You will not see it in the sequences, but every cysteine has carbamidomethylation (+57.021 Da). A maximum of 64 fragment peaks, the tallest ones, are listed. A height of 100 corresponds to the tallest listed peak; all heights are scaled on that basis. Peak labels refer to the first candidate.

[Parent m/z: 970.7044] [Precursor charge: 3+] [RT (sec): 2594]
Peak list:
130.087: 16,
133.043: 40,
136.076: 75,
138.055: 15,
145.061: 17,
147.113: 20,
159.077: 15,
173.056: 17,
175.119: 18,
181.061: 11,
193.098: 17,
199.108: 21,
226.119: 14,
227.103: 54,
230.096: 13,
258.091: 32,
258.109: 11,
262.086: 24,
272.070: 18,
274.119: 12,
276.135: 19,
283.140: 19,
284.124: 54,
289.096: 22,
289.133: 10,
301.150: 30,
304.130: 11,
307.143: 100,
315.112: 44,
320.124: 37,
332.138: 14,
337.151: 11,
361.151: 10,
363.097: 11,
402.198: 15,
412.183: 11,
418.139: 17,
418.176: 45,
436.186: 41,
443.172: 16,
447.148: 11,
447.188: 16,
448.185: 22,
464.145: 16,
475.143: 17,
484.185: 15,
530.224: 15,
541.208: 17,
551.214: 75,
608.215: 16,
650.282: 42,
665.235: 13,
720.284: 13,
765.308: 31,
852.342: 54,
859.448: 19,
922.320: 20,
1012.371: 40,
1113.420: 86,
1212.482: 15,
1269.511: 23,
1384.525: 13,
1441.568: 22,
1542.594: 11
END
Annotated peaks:
y1 +K 147.113
y2 +C 307.143
y3 +E 436.186
y4 +D 551.214
y5 +V 650.282
y6 +D 765.308
y7 +S 852.342
y8 +C 1012.371
y9 +T 1113.420
y10 +V 1212.482
y11 +G 1269.511
y12 +N(deam) 1384.525
y13 +G 1441.568
y14 +T 1542.594
b2 +DG 173.056
b3 +F 320.124
b4 +Q 448.185
b5 +C 608.215
b6 +G 665.235
b8 +PC 922.320
y1-NH3 130.087
y2-H2O 289.133
y3-H2O 418.176
a2 145.061
int. TG 159.077
int. PE-CO 199.108
int. PE 227.103
int. PC-CO 230.096
int. PC 258.091
int. TC 262.086
int. FQ 276.135
int. PEG 284.124
int. QC 289.096
int. CGP 315.112
int. VTC 361.151
int. CSD 363.097
int. QCGP 443.172
int. PEGY 447.188
int. TCSD 464.145
int. CGPC 475.143
int. PCPE 484.185
int. PCPEG 541.208
imm. C(cam) 133.043
imm. Y 136.076
Matches:
- DGFQCGPCPEGYTGN(deam)GVTCSDVDECK | secure, 98%
Molecular formula: C116H172N32O48S4; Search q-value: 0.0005; Protein match: Thrombospondin-4 (THBS4, F7E0P3); Observed mass: 2909.091 Da; Order not shown by the fragments: D1-G2, P7-C8, P9-Y12

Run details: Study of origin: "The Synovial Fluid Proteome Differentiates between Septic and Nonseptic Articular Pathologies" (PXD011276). Sample organism: Equus caballus. The sample: material: synovial fluid; health: osteochondrosis; extract: ProteoMiner low-abundance protein enrichment, on-bead tryptic digest. Protein digestion was performed with trypsin. The mass spectrometer was Q Exactive.